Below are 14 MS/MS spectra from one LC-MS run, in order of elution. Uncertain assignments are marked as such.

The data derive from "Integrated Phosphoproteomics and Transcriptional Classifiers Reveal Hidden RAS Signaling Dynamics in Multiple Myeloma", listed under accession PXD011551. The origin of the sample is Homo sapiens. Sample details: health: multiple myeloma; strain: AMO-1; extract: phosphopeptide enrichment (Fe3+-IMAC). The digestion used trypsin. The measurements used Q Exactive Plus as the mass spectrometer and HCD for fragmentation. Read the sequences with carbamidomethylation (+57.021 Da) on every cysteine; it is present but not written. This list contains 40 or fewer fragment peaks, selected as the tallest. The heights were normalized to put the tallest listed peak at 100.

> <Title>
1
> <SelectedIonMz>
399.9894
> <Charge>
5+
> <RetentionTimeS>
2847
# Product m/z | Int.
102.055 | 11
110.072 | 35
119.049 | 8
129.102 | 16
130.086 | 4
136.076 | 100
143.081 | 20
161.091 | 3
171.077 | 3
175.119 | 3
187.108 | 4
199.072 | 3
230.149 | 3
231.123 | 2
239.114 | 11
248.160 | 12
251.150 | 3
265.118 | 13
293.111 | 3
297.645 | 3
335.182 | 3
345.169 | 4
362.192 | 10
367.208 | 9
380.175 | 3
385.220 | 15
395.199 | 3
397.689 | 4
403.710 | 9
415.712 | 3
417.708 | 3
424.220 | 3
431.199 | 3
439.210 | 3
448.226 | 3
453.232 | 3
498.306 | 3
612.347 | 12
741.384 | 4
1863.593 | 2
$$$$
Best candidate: TS[Phospho]SKHKEDVYENLHTK (confidence 60%) or TSS[Phospho]KHKEDVYENLHTK (confidence 20%)
Localization is not certain.
Precursor neutral mass: 1994.911 Da
Fragment ions for the leading candidate: {"y2": 248.160, "y3": 385.220, "y4": 498.306, "y5": 612.347, "y6": 741.384, "y8+++": 335.182, "y1-H2O": 129.102, "y1-NH3": 130.086, "y2-H2O": 230.149, "y3-H2O": 367.208, "y6-H2O++": 362.192, "b2-H3PO4": 171.077, "b8-H3PO4++": 448.226, "HT internal": 239.114, "LH internal": 251.150, "YE-CO internal": 265.118, "YE internal": 293.111, "immonium E": 102.055, "immonium H": 110.072, "immonium Y": 136.076}

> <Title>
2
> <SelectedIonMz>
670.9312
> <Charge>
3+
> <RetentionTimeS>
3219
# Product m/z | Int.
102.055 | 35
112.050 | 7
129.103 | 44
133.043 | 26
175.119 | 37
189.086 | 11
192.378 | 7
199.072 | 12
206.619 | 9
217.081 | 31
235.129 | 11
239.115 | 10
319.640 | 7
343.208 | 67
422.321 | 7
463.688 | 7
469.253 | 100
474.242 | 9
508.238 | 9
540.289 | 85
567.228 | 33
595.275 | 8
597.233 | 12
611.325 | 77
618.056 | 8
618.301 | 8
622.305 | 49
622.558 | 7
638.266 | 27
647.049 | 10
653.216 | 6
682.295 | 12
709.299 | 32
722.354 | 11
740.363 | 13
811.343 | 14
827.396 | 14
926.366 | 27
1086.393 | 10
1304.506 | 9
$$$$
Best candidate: KSYESSEDCSEAAGS[Phospho]PAR (confidence 99%)
Explained intensity: 78% | Precursor neutral mass: 2009.772 Da
Fragment ions: {"y1": 175.119, "y3": 343.208, "y5": 567.228, "y6": 638.266, "y6++": 319.640, "y7": 709.299, "b4": 508.238, "b5": 595.275, "b6": 682.295, "b7": 811.343, "b8": 926.366, "b8++": 463.688, "b9": 1086.393, "y4-H3PO4++": 206.619, "y5-H3PO4": 469.253, "y5-H3PO4++": 235.129, "y6-H3PO4": 540.289, "y7-H3PO4": 611.325, "y8-H3PO4": 740.363, "y9-H3PO4": 827.396, "ES-CO internal": 189.086, "ES-H2O internal": 199.072, "ES internal": 217.081, "immonium E": 102.055, "immonium C(cam)": 133.043}

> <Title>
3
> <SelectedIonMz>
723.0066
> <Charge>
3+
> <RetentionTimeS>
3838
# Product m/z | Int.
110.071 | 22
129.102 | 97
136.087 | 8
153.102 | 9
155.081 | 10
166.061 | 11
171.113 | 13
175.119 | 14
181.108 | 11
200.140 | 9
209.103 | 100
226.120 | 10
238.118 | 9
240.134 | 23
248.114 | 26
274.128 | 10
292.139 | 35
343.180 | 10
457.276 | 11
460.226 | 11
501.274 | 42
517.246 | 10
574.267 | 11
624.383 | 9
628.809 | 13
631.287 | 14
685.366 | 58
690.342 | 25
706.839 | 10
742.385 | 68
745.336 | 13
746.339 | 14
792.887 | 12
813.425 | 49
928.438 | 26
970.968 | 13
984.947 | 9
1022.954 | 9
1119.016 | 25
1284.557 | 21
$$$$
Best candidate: KENITAKAS[Phospho]SEDAGPSPQTR (confidence 50%) or KENITAKASS[Phospho]EDAGPSPQTR (confidence 45%) or KENIT[Phospho]AKASSEDAGPSPQTR (confidence 5%)
Localization is not certain.
Precursor neutral mass: 2165.998 Da
Fragment ions for the leading candidate: {"y1": 175.119, "y4": 501.274, "y6": 685.366, "y6++": 343.180, "y7": 742.385, "y8": 813.425, "y9": 928.438, "y13-H3PO4": 1284.557, "y14-H3PO4++": 706.839, "y16-H3PO4++": 792.887, "y19-H3PO4++": 970.968, "b2-H2O": 240.134, "b12-H3PO4++": 628.809, "precursor-H3PO4+++": 690.342, "GP internal": 155.081, "AK internal": 200.140, "PQ internal": 226.120}

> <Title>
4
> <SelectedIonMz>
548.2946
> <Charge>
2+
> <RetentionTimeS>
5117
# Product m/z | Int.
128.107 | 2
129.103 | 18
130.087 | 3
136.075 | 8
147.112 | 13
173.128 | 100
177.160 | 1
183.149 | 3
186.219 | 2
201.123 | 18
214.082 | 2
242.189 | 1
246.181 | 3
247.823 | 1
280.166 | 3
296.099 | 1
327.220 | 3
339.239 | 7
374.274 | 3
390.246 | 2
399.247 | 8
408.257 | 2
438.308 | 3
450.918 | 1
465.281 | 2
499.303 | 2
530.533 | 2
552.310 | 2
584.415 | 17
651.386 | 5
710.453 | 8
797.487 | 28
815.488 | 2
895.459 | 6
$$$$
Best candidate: SLSGS[Phospho]PLKVK (confidence 98%)
Explained intensity: 85% | Precursor neutral mass: 1094.575 Da
Fragment ions: {"y1": 147.112, "y2": 246.181, "y3": 374.274, "y5": 584.415, "y8": 895.459, "b2": 201.123, "y1-H2O": 129.103, "y1-NH3": 130.087, "y6-H3PO4++": 327.220, "y7-H3PO4": 710.453, "y8-H3PO4": 797.487, "y8-H3PO4++": 399.247, "a2": 173.128, "precursor-H3PO4++": 499.303, "PLK internal": 339.239, "PLKV internal": 438.308}

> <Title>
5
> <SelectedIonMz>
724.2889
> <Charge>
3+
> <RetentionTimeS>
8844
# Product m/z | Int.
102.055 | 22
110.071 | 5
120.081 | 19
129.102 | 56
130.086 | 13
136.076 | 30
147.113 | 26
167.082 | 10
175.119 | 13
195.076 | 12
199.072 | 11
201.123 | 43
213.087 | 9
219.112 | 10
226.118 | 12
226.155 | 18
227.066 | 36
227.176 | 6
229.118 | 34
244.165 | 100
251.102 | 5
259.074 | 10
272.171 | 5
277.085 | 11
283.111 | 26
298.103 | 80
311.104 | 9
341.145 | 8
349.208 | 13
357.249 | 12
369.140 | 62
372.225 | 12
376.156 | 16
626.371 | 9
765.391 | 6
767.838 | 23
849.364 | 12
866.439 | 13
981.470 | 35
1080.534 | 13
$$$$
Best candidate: VEM[Oxidation]YS[Phospho]GSDDDDDFNKLPK (confidence 50%) or VEM[Oxidation]YSGS[Phospho]DDDDDFNKLPK (confidence 40%)
Localization is not certain.
Precursor neutral mass: 2169.845 Da
Fragment ions for the leading candidate: {"y1": 147.113, "y2": 244.165, "y3": 357.249, "b2": 229.118, "b3": 376.156, "y1-H2O": 129.102, "y1-NH3": 130.086, "y2-H2O": 226.155, "y14-H3PO4++": 767.838, "y15-H3PO4++": 849.364, "a2": 201.123, "immonium E": 102.055, "immonium F": 120.081, "immonium Y": 136.076}

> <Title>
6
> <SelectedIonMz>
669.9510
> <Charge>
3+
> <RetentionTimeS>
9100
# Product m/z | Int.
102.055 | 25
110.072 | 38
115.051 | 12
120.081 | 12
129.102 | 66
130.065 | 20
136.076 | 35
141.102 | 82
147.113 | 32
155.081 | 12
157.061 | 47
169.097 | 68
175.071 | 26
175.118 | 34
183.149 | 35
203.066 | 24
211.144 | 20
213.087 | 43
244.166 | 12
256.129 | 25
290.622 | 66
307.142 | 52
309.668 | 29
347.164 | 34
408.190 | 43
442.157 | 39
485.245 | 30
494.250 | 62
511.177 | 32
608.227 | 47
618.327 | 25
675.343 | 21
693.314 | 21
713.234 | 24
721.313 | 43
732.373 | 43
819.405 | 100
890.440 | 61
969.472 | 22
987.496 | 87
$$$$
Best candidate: SDPDGGDS[Phospho]PLPASGGPLTCK (confidence 98%)
Explained intensity: 70% | Precursor neutral mass: 2006.831 Da
Fragment ions: {"y1": 147.113, "y2": 307.142, "y3": 408.190, "y5": 618.327, "y5++": 309.668, "y6": 675.343, "y7": 732.373, "y8": 819.405, "y9": 890.440, "y10": 987.496, "y10++": 494.250, "b2": 203.066, "y1-H2O": 129.102, "y10-H2O++": 485.245, "b6-H2O": 511.177, "b8-H3PO4": 713.234, "a2": 175.071, "GG internal": 115.051, "PA-CO internal": 141.102, "GP internal": 155.081, "PA internal": 169.097, "PL-CO internal": 183.149, "PL internal": 211.144, "DP internal": 213.087, "PAS internal": 256.129, "PDGGD internal": 442.157}

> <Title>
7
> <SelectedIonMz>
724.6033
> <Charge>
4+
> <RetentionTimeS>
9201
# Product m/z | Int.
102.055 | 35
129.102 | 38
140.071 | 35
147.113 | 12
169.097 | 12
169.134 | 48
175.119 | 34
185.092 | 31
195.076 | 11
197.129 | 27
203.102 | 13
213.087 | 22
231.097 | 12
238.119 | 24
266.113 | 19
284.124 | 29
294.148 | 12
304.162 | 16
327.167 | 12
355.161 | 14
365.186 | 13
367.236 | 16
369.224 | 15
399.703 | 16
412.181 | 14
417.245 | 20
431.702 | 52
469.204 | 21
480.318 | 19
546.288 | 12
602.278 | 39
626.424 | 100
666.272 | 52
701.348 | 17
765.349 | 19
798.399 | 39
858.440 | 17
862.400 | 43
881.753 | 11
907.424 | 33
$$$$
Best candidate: ETAAGGLTLKEERS[Phospho]PQTLAPVGEDAM[Oxidation]K (confidence 70%) or ETAAGGLTLKEERSPQT[Phospho]LAPVGEDAM[Oxidation]K (confidence 20%)
Localization is not certain.
Precursor neutral mass: 2894.384 Da
Fragment ions for the leading candidate: {"y1": 147.113, "y2": 294.148, "y3": 365.186, "y6": 666.272, "y7": 765.349, "y8": 862.400, "y8++": 431.702, "b2": 231.097, "b8": 701.348, "y1-H2O": 129.102, "y6-CH4SO": 602.278, "y8-CH4SO": 798.399, "y8-CH4SO++": 399.703, "b2-H2O": 213.087, "b3-H2O": 284.124, "b4-H2O": 355.161, "b5-H2O": 412.181, "b6-H2O": 469.204, "a1": 102.055, "a2": 203.102, "PQT internal": 327.167}

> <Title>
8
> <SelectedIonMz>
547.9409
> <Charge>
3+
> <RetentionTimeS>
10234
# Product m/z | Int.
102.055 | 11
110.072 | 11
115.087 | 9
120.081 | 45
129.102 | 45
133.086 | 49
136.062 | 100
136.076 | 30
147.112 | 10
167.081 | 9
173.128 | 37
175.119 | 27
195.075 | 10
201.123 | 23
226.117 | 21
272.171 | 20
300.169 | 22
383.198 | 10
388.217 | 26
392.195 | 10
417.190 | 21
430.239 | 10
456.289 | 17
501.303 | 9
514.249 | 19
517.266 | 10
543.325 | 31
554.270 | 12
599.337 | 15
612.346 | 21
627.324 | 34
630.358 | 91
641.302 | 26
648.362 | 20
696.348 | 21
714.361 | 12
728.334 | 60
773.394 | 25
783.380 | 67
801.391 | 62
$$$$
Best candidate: MREPLSSISSVRS[Phospho]I (confidence 95%)
Explained intensity: 51% | Precursor neutral mass: 1640.801 Da
Fragment ions: {"y4": 554.270, "y5": 641.302, "y6": 728.334, "b3": 417.190, "b4": 514.249, "b5": 627.324, "b6": 714.361, "b7": 801.391, "y2-H3PO4": 201.123, "y4-H3PO4": 456.289, "y5-H3PO4": 543.325, "y6-H3PO4": 630.358, "b6-H2O": 696.348, "b7-H2O": 783.380, "b7-H2O++": 392.195, "a5": 599.337, "a7": 773.394, "SSVR internal": 430.239, "immonium E": 102.055}

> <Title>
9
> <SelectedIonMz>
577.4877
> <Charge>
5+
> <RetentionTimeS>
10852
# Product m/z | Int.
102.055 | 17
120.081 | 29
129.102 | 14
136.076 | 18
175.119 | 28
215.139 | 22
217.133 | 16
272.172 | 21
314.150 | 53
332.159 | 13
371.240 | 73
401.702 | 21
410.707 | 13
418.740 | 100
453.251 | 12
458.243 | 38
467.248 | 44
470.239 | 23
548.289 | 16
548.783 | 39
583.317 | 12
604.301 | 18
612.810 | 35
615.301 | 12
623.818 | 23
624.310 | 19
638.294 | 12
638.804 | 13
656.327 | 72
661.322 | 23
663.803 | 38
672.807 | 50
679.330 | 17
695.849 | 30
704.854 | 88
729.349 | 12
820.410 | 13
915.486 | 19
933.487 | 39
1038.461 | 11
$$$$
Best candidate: ELTNRHS[Phospho]LPFSLPSQMEPRPDVPR (confidence 55%) or ELT[Phospho]NRHSLPFSLPSQMEPRPDVPR (confidence 40%)
Localization is not certain.
Precursor neutral mass: 2882.402 Da
Fragment ions for the leading candidate: {"y1": 175.119, "y2": 272.172, "y3": 371.240, "y5": 583.317, "y7++": 418.740, "y9++": 548.783, "y10++": 612.810, "y11++": 656.327, "y12++": 704.854, "y12+++": 470.239, "b10++": 638.294, "y10-NH3++": 604.301, "y12-H2O++": 695.849, "b7-H3PO4": 820.410, "b7-H3PO4++": 410.707, "b8-H3PO4": 933.487, "b8-H3PO4++": 467.248, "b11-H2O++": 672.807, "b12-H2O++": 729.349, "a1": 102.055, "a2": 215.139, "PFS-H2O internal": 314.150, "PFS internal": 332.159, "immonium F": 120.081}

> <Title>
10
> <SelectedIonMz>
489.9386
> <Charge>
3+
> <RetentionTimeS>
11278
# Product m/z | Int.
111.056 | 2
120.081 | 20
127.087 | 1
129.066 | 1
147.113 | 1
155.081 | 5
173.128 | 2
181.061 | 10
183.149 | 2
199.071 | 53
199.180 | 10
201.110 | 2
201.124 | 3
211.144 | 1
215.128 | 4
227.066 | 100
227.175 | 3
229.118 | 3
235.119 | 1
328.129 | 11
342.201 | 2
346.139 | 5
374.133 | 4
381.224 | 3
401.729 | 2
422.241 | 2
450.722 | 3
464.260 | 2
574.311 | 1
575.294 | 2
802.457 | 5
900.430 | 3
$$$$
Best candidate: LLLDIPLQT[Phospho]PHK (confidence 90%)
Explained intensity: 12% | Precursor neutral mass: 1466.794 Da
Fragment ions: {"y1": 147.113, "y3": 381.224, "y7": 900.430, "y7++": 450.722, "b2": 227.175, "y4-H3PO4": 464.260, "y7-H3PO4": 802.457, "y7-H3PO4++": 401.729, "a2": 199.180}

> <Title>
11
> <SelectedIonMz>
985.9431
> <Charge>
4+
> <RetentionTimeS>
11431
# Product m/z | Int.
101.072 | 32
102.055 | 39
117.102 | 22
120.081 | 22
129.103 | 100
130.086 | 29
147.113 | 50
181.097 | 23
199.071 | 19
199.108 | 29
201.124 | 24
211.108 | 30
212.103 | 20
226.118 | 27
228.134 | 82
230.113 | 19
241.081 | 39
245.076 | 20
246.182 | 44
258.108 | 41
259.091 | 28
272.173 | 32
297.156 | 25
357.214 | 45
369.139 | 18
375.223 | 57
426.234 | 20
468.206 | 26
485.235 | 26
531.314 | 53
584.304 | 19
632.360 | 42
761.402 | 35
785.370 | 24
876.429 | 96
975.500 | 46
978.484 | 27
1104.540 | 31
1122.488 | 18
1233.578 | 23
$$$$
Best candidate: VQGEAVSNIQENTQT[Phospho]PTVQEESEEEEVDETGVEVK (confidence 40%) or VQGEAVSNIQENTQTPTVQEES[Phospho]EEEEVDETGVEVK (confidence 20%) or VQGEAVSNIQENTQTPT[Phospho]VQEESEEEEVDETGVEVK (confidence 15%) or VQGEAVSNIQENT[Phospho]QTPTVQEESEEEEVDETGVEVK (confidence 10%)
Localization is not certain.
Precursor neutral mass: 3939.743 Da
Fragment ions for the leading candidate: {"y1": 147.113, "y2": 246.182, "y3": 375.223, "y5": 531.314, "y6": 632.360, "y7": 761.402, "y8": 876.429, "y9": 975.500, "y10": 1104.540, "y11": 1233.578, "b2": 228.134, "b5": 485.235, "b6": 584.304, "b8": 785.370, "y1-H2O": 129.103, "y1-NH3": 130.086, "y3-H2O": 357.214, "b2-NH3": 211.108, "b5-NH3": 468.206, "PT-H2O internal": 181.097, "PT internal": 199.108, "TV internal": 201.124, "TQ-H2O internal": 212.103, "TQ internal": 230.113, "EE-H2O internal": 241.081, "DE internal": 245.076, "QE internal": 258.108, "EE internal": 259.091, "PTVQ internal": 426.234, "immonium Q": 101.072, "immonium E": 102.055}

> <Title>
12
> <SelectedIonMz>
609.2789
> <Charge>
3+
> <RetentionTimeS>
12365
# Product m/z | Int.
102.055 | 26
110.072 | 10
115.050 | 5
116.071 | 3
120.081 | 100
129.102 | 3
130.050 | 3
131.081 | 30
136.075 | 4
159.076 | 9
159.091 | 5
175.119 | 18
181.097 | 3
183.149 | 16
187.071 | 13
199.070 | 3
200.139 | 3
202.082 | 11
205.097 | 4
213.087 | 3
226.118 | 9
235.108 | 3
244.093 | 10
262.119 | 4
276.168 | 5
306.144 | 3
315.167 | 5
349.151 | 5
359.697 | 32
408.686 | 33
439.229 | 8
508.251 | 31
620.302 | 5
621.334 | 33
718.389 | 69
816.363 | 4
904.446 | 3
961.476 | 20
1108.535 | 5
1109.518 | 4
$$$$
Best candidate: SAFSNLFGGEPLS[Phospho]YTR (confidence 99%)
Explained intensity: 89% | Precursor neutral mass: 1824.815 Da
Fragment ions: {"y1": 175.119, "y2": 276.168, "y3": 439.229, "y6": 816.363, "y6++": 408.686, "b2": 159.076, "b3": 306.144, "b6": 620.302, "y4-H3PO4": 508.251, "y5-H3PO4": 621.334, "y6-H3PO4": 718.389, "y6-H3PO4++": 359.697, "y8-H3PO4": 904.446, "y9-H3PO4": 961.476, "y10-H3PO4": 1108.535, "a2": 131.081, "GG internal": 115.050, "GE internal": 187.071, "SN internal": 202.082, "FG internal": 205.097, "FS internal": 235.108, "GGE internal": 244.093, "FGG internal": 262.119, "SNL internal": 315.167, "FSN internal": 349.151, "immonium E": 102.055, "immonium F": 120.081, "immonium Y": 136.075}

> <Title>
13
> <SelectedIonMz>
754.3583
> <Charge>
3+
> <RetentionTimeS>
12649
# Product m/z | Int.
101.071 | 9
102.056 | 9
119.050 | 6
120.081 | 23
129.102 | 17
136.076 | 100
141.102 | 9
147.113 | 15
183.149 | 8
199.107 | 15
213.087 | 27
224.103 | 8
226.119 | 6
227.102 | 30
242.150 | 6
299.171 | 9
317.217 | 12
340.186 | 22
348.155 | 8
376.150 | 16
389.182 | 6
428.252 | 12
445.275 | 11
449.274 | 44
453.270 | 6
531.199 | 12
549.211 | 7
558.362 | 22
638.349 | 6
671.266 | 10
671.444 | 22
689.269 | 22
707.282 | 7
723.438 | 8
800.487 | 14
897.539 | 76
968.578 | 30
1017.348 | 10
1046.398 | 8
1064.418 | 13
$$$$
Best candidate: AS[Phospho]TFCGTPDYIAPEILQGLK (confidence 45%) or ASTFCGT[Phospho]PDYIAPEILQGLK (confidence 30%) or AST[Phospho]FCGTPDYIAPEILQGLK (confidence 20%)
Localization is not certain.
Precursor neutral mass: 2260.053 Da
Fragment ions for the leading candidate: {"y1": 147.113, "y3": 317.217, "y4": 445.275, "y5": 558.362, "y6": 671.444, "y7": 800.487, "y8": 897.539, "y8++": 449.274, "y9": 968.578, "y1-H2O": 129.102, "y4-NH3": 428.252, "b4-H3PO4": 389.182, "b5-H3PO4": 549.211, "b7-H3PO4": 707.282, "TP internal": 199.107, "PD internal": 213.087, "PE internal": 227.102, "LQ internal": 242.150, "LQG internal": 299.171, "PEI internal": 340.186, "PDY internal": 376.150, "PEIL internal": 453.270, "PEILQG internal": 638.349, "immonium Q": 101.071, "immonium E": 102.056, "immonium F": 120.081, "immonium Y": 136.076}

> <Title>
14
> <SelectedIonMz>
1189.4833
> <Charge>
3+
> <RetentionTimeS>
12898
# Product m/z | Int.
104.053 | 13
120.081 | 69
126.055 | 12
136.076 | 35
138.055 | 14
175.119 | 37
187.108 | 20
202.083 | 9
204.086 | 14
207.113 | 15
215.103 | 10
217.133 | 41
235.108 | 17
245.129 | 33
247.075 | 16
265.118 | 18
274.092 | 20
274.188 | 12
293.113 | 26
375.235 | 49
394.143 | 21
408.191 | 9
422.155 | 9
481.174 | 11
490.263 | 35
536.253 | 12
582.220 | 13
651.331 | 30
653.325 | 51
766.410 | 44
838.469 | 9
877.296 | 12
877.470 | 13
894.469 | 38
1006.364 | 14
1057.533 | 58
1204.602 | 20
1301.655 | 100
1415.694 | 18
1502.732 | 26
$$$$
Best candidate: YEEGES[Phospho]EAESITS[Phospho]FMDVSNPFYQLYDTVR (confidence 35%) or YEEGES[Phospho]EAES[Phospho]ITSFMDVSNPFYQLYDTVR (confidence 30%) or YEEGES[Phospho]EAESIT[Phospho]SFMDVSNPFYQLYDTVR (confidence 20%) or YEEGESEAES[Phospho]ITS[Phospho]FMDVSNPFYQLYDTVR (confidence 5%)
Localization is not certain.
Precursor neutral mass: 3565.428 Da
Fragment ions for the leading candidate: {"y1": 175.119, "y2": 274.188, "y3": 375.235, "y4": 490.263, "y5": 653.325, "y6": 766.410, "y7": 894.469, "y8": 1057.533, "y9": 1204.602, "y10": 1301.655, "y10++": 651.331, "y11": 1415.694, "y12": 1502.732, "b2": 293.113, "b3": 422.155, "b9-H3PO4": 1006.364, "a2": 265.118, "VS internal": 187.108, "SN internal": 202.083, "DV internal": 215.103, "PF-CO internal": 217.133, "PF internal": 245.129, "MD internal": 247.075, "FMD internal": 394.143, "PFY internal": 408.191, "PFYQ internal": 536.253, "immonium M": 104.053, "immonium F": 120.081, "immonium Y": 136.076}